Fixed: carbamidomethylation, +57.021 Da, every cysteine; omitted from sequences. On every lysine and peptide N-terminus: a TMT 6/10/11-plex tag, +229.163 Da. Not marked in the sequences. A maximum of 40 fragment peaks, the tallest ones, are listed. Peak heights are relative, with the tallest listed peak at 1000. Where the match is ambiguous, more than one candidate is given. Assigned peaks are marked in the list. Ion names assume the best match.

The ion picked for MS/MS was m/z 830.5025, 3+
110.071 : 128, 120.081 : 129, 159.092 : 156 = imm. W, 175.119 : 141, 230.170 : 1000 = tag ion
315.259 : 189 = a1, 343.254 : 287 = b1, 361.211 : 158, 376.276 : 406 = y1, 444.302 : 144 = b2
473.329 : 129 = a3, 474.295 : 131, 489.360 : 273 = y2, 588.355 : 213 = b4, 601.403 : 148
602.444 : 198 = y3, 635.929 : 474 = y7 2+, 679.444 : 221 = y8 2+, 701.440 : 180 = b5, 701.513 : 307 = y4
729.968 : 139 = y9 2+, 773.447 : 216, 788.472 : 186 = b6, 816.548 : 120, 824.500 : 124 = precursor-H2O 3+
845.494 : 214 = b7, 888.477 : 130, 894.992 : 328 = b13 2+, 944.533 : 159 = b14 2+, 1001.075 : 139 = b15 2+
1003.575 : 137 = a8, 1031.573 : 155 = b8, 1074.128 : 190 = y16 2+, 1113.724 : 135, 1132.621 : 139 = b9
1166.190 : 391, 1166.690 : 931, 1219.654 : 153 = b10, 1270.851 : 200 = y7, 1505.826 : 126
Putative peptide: LTGSLSGWTSPKDVILK
Chance of being right: 0.99
Formula: C106[13C]12H196N23[15N]3O31; Precursor mass error: -0.7 ppm; Explained intensity: 69%; Cleavages seen: 13 of 16; Protein: Aconitate hydratase, mitochondrial (Aco2, Q99KI0); Location: 234-250; Protein's organism: Mus musculus; Precursor neutral mass: 2488.486 Da; Order not shown by the fragments: G3-S4, P11-D13

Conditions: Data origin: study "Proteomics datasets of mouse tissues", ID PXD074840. Sample species: Mus musculus. Sample details: strain: C57BL/6N; sex: male and female mixed in TMT set. Proteins were proteolysed with trypsin. For these measurements the instrument was Orbitrap Exploris 240 and fragmentation was done by HCD.